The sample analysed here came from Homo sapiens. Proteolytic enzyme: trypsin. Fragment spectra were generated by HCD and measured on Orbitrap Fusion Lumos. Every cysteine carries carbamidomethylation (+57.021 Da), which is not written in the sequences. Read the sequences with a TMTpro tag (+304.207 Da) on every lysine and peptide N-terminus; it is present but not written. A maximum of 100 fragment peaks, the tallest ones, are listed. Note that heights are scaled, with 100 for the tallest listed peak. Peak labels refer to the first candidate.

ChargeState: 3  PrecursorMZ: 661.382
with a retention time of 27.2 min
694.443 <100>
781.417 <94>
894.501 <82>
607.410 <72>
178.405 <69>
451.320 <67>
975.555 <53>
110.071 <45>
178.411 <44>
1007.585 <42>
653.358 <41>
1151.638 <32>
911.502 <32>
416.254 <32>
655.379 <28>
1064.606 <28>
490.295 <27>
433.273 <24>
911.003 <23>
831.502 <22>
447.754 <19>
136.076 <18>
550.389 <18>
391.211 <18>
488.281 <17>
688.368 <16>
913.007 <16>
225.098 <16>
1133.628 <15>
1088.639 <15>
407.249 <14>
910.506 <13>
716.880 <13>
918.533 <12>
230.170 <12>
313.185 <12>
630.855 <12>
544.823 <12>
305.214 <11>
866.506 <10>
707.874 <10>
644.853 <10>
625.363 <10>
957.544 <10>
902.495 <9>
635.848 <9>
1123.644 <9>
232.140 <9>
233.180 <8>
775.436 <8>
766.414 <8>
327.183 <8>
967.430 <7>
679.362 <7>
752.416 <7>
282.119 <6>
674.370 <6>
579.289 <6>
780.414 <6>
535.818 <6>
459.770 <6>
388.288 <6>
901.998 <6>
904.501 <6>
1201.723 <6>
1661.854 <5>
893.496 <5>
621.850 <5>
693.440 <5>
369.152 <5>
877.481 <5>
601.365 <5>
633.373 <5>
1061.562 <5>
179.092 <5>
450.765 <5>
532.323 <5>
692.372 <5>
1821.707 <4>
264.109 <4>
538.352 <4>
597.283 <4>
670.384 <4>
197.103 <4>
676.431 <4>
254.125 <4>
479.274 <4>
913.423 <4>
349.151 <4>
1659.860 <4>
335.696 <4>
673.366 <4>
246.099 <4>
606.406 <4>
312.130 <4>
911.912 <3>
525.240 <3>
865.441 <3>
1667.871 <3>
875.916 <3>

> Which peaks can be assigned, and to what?
110.071 [Imm-H] | 136.076 [Imm-Y] | 197.103 [internal SH-28] | 225.098 [internal SH] | 264.109 [internal GSH-18] | 282.119 [internal GSH] | 305.214 [intact tag] | 312.130 [internal SHS] | 349.151 [internal GYQ] | 369.152 [internal GSHS] | 407.249 [y5-18^2] | 416.254 [y5^2] | 433.273 [b1] | 450.765 [y6-18^2] | 451.320 [y1] | 459.770 [y6^2] | 479.274 [y7-18^2] | 488.281 [y7^2] | 490.295 [b2] | 535.818 [y8-18^2] | 544.823 [y8^2] | 550.389 [y2] | 601.365 [y9^2] | 607.410 [y3] | 625.363 [a3] | 635.848 [b9-18^2] | 644.853 [b9^2] | 653.358 [b3] | 655.379 [precursor-18^3] | 676.431 [y4-18] | 679.362 [b10-18^2] | 688.368 [b10^2] | 694.443 [y4] | 707.874 [b11-18^2] | 716.880 [b11^2] | 766.414 [b12^2] | 775.436 [y12^2] | 781.417 [b4] | 831.502 [y5] | 866.506 [a5] | 877.481 [b5-17] | 894.501 [b5] | 918.533 [y6] | 957.544 [y7-18] | 975.555 [y7] | 1007.585 [b6] | 1064.606 [b7] | 1088.639 [y8] | 1123.644 [a8] | 1133.628 [b8-18] | 1151.638 [b8] | 1201.723 [y9]

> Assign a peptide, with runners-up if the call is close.
QGYQLIGSHSGVK (99%)

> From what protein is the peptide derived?
S-adenosyl-L-methionine-dependent tRNA 4-demethylwyosine synthase TYW1 (TYW1, Q9NV66), residues 367 to 379.

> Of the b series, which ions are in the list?
b1, b2, b3, b4, b5, b6, b7, b8, b9, b10, b11 and b12.